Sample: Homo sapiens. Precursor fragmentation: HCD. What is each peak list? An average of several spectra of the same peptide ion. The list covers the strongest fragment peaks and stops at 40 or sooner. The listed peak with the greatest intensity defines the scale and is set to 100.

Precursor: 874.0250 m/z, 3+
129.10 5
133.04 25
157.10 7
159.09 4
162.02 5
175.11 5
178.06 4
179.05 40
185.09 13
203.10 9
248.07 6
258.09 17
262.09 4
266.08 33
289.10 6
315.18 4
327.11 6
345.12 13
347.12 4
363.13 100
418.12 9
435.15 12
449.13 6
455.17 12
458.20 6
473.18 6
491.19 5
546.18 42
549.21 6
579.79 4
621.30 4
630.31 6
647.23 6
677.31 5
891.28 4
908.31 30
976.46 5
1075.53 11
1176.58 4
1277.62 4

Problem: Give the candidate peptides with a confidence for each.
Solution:
  TTC(+57.02)WKPTTVTTC(+57.02)SSTPC(+57.02)C(+57.02)QPSC(+57.02) (prob. 0.99)

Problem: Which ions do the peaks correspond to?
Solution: 133.04 is Imm-C(cam), 159.09 is Imm-W, 175.11 is a2, 179.05 is y1, 185.09 is b2-H2O, 203.10 is b2, 248.07 is y2-H2O, 258.09 is int(PC(+57.02)), 262.09 is int(TC(+57.02)), 266.08 is y2, 289.10 is int(C(+57.02)Q), 315.18 is int(WK), 345.12 is b3-H2O, 347.12 is int(C(+57.02)W), 363.13 is b3, 418.12 is int(PC(+57.02)C(+57.02)), 449.13 is int(C(+57.02)C(+57.02)Q), 473.18 is y4-H2O, 491.19 is y4, 546.18 is int(PC(+57.02)C(+57.02)Q), 549.21 is b4, 579.79 is b10-H2O(2+), 630.31 is b11-H2O(2+), 677.31 is b5, 891.28 is y7-NH3, 908.31 is y7, 976.46 is b8, 1075.53 is b9, 1176.58 is b10, 1277.62 is b11

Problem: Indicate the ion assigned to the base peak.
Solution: Assignment for m/z 363.13: b3, i.e. the first 3 residues (TTC), charge 1+.

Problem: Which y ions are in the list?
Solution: y1, y2, y4 and y7.

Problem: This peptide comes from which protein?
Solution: Keratin-associated protein 9-4 (KRTAP9-4, Q9BYQ2), residues 21 to 42; it is shared, with other genes numbering 4.

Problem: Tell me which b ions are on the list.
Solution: b2, b3, b4, b5, b8, b9, b10 and b11.